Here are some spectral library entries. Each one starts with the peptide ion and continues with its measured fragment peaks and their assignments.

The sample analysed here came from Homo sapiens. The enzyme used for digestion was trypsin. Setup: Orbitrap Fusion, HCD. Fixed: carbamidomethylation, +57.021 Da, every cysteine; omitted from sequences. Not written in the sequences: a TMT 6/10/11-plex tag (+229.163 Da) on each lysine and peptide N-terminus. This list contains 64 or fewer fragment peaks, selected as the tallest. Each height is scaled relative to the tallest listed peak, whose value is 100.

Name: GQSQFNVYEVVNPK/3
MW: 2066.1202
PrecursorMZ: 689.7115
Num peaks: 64
120.0803 35 F immonium
136.0752 66 Y immonium
169.0961 3
171.0756 5
171.1479 4
175.1179 4
186.1227 5 internal NV-28
201.1222 4
214.1177 7 internal NV
226.2703 5
230.1694 38 intact tag
235.1435 4 internal VY-28
237.1670 10 y2^2+
238.1522 3
242.6387 3
248.1800 8
251.1527 4
262.1177 14 internal FN
263.1365 3 internal VY
265.1179 6 internal YE-28
277.1617 8
293.1123 18 internal YE
306.6680 8
315.6730 6
316.1625 3
376.2743 39 y1
389.2071 9
392.1797 4 internal VYE
415.2494 11 b2
423.7183 3
446.2284 9
473.3267 100 y2
484.2737 4 b3-18
487.2508 3
489.3569 3
495.7622 29
502.2801 10 b3
519.3082 3
569.3710 4
570.3433 5 y3-17
572.3195 4
587.3688 29 y3
598.3365 11
602.3426 6 a4
612.3289 3 b4-18
630.3379 51 b4
643.3604 5
658.3917 6
686.4387 18 y4
697.4018 3
714.3917 4
749.4131 6 a5
777.4073 23 b5
785.5099 5 y5
787.4374 21
863.4502 6 a6
891.4493 60 b6
900.5204 8
914.5543 5 y6
962.5248 8 a7
990.5164 33 b7
1153.5851 6 b8
1220.6482 3
1282.6132 10 b9
Reliability: very high

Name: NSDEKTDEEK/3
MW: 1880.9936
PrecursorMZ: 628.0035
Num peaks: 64
155.1260 4
156.1229 5
159.1329 5
173.1489 12
175.1552 8
176.1584 9
188.1584 9
226.2544 8
226.2855 7
230.1695 100 intact tag
316.2184 5 a1
344.2105 15 b1
376.2732 23 y1
431.2414 9 b2
505.3178 14 y2
546.2679 40 b3
567.3166 6 b6^2+
604.3500 11 y6^2+
616.3370 7
621.9934 8 parent-18^3+
622.3274 13 parent-17^3+
624.8269 42 b7^2+
634.3586 38 y3
647.3204 6 a4
668.8681 26 y7^2+
675.3167 12 b4
703.3867 6 internal DEKT
739.8726 5
749.3849 10 y4
753.8713 7 b9^2+
754.3588 7
762.8755 14
769.9006 14 y9^2+
809.9052 5
818.4084 8
826.9240 17
840.9183 6
850.4350 12 y5
853.4501 4
853.9250 17
854.4361 22
862.4430 26
862.9391 85
877.4510 5
1019.4813 6
1091.5101 9
1093.5261 7
1097.5417 5
1098.5394 6
1179.6007 6
1180.6155 8
1220.5427 4
1350.6099 5
1495.7145 6
1549.7161 6
1551.7220 8
1554.7556 6
1555.7014 4
1565.7404 8
1567.7577 23
1568.7308 13
1571.7430 16
1572.7701 8
1573.7556 16
Reliability: very high